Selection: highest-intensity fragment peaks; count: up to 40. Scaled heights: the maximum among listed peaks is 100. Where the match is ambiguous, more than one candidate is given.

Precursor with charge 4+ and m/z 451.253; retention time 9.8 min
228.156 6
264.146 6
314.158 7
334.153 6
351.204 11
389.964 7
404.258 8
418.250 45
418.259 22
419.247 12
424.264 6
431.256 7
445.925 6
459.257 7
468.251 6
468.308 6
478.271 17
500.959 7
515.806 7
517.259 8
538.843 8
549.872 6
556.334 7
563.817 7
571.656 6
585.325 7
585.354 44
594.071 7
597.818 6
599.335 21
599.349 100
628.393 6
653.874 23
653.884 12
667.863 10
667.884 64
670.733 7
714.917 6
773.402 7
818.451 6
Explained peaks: y5 = 468.251, y8 = 773.402, b4 = 424.264, b8++ = 418.250, b11++ = 563.817, b12++ = 599.349, b13++ = 667.884, b17+++ = 571.656, b8-NH3 = 818.451
Proposed peptide: ARPVSRPAPPPAHPPPSA (confidence 0.90)
Modified residues: none
Calculated monoisotopic mass: 1800.9747 Da
Intensity explained: 43%
Backbone bonds with an ion: 7 of 17
Organism: Mus musculus
Measured neutral mass: 1800.983 Da

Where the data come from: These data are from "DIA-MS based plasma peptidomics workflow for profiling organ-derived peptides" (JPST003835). organism=Mus musculus. Recorded for this sample: material: liver; extract: endogenous peptide extract. Digestion: none; peptides measured without protease treatment. Acquired on timsTOF HT.